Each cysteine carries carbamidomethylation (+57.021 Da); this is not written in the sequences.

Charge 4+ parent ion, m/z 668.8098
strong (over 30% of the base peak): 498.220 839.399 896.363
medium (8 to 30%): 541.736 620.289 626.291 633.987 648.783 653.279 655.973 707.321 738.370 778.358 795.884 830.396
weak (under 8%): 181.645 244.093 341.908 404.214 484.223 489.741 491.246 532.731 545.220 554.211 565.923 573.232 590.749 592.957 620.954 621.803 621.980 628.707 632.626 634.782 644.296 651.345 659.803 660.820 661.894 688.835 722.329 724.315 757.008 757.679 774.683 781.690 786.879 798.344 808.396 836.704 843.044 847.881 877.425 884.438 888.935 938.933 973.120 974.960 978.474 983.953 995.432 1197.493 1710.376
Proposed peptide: CYMVVAGDVSDVNNAVTVASESAGEK
ID confidence: almost certain
Molecular formula: C110H178N30O43S2 | Calculated monoisotopic mass: 2671.2105 Da | Matched intensity: 59% | Bonds covered: 15 of 25 | Neutral mass: 2671.210 Da
What each peak is: int(AGD) (244.093), y4 (404.214), y10²⁺ (489.741), y5 (491.246), b4 (554.211), y6 (620.289), b5 (653.279), y14²⁺ (688.835), y7 (707.321), b6 (724.315), y15²⁺ (738.370), y8 (778.358), y16-H2O²⁺ (786.879), y16²⁺ (795.884), y17-H2O²⁺ (830.396), y17²⁺ (839.399), y9 (877.425), y18²⁺ (888.935), b8 (896.363), y20²⁺ (974.960), y10 (978.474), b9 (995.432), b11 (1197.493)

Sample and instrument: The sample was obtained from Salmonella enterica subsp. enterica serovar Typhimurium str. LT2. Experimental condition: strain: LT2; treatment: DSSO cross-linker. The protease here was trypsin. Recorded with CID fragmentation (instrument: Orbitrap Fusion Lumos).